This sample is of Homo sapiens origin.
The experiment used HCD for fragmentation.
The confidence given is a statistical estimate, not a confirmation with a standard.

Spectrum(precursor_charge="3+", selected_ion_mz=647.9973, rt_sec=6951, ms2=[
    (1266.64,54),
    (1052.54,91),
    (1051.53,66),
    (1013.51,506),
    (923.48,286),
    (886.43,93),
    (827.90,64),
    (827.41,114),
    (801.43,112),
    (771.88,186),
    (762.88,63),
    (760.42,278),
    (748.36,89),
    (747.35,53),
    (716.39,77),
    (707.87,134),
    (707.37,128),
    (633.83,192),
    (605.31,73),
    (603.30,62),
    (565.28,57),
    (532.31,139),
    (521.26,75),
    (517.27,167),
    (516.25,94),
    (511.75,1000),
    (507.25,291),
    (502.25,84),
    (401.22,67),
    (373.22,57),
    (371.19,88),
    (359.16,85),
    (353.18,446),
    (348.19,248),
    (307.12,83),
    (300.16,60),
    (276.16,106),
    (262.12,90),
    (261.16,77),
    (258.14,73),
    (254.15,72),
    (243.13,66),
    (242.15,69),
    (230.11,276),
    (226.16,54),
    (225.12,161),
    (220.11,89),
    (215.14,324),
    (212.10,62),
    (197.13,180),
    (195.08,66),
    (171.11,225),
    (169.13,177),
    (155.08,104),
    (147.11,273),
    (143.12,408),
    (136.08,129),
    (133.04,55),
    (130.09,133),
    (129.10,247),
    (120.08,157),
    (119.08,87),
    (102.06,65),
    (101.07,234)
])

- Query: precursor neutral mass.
  1940.970 Da, from (m/z − 1.00728) × 3.

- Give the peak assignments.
    147.11 y1
  801.43 y6
  401.22 y6++
  1013.51 y8
  507.25 y8++
  605.31 y10++
  1266.64 y11
  633.83 y11++
  707.37 y12++
  771.88 y13++
  886.43 y15++
  171.11 b2
  129.10 y1-H2O
  130.09 y1-NH3
  762.88 y13-H2O++
  827.41 y14-NH3++
  254.15 b3-H2O
  143.12 a2
  359.16 internal TQE
  101.07 imm(Q)
  102.06 imm(E)
  120.08 imm(F)
  136.08 imm(Y)
  707.87 y12++ 13C

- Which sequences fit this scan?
  AVTQEFGPVPDTARYYK
P(correct): 99%

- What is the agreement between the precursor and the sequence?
  We calculate m/z 647.9950, so the error is +3.5 ppm.

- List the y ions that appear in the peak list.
  y1, y6, y8, y10, y11, y12, y13 and y15.